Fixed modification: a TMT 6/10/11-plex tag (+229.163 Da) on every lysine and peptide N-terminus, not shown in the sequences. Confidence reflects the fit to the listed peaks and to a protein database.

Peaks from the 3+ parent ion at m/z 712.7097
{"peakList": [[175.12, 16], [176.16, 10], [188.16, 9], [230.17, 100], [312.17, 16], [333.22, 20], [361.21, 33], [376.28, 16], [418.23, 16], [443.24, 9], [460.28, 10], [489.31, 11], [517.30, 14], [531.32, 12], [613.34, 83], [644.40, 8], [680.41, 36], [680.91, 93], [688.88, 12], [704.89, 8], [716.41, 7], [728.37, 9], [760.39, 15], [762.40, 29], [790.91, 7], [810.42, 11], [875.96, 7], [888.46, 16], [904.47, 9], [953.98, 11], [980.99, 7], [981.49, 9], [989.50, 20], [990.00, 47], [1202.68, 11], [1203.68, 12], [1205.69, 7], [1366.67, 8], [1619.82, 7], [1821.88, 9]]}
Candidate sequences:
1. MGVGGEAGYKDGLGGPGR (prob. 99%)
Molecular formula: C86[13C]8H152N24[15N]2O28S; Matched intensity: 55%; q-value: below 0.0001; Protein: Immunoglobulin-like and fibronectin type III domain-containing protein 1 (A0A3Q2HDI2); Observed mass: 2135.107 Da; Residues whose order the peaks leave open: G4-E6, A7-K10, P16-G17
Fragment assignments:
m/z 230.17: whole tag
m/z 613.34: y7
m/z 361.21: b1
m/z 762.40: b11^2+
m/z 333.22: a1
m/z 312.17: y3-NH3
m/z 175.12: y1
m/z 418.23: b2
m/z 760.39: b6
m/z 517.30: b3
m/z 688.88: y12^2+
m/z 810.42: y15^2+
m/z 489.31: a3
m/z 443.24: y5
m/z 904.47: b15^2+
m/z 728.37: y8
m/z 704.89: b10^2+
m/z 875.96: b14^2+
m/z 1619.82: y15
m/z 790.91: b12^2+

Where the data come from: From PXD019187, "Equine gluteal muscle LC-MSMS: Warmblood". The sample material stems from Equus caballus. Conditions of this sample: strain: Warmblood; material: gluteus medius muscle; mixed groups: myofibrillar myopathy and control horses in one TMT10 set; extract: RIPA buffer protein extract, tryptic peptides. For digestion, trypsin was used. Instrument = Q Exactive HF.